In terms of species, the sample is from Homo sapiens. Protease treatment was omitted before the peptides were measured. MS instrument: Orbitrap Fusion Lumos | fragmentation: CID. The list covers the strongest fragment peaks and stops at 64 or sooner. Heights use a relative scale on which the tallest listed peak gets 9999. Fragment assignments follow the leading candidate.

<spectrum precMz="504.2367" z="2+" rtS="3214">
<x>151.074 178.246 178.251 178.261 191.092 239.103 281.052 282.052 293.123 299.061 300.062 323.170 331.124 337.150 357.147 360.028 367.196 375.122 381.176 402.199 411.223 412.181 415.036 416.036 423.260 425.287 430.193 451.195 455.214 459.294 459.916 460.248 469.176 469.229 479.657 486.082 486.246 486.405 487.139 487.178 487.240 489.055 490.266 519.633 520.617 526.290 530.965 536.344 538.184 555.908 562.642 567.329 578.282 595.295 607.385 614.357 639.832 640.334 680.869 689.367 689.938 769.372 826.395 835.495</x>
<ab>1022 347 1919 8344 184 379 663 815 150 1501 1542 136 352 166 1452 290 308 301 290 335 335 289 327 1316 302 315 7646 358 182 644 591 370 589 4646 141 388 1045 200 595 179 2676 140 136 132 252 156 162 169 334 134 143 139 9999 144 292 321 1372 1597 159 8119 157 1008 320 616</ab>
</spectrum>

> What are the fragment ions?
239.103 is y2, 331.124 is b3, 402.199 is a4, 412.181 is b4-H2O, 430.193 is b4, 578.282 is y5, 640.334 is b6, 769.372 is b7, 826.395 is b8

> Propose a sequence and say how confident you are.
NTDVPLEGY [very high, 99%]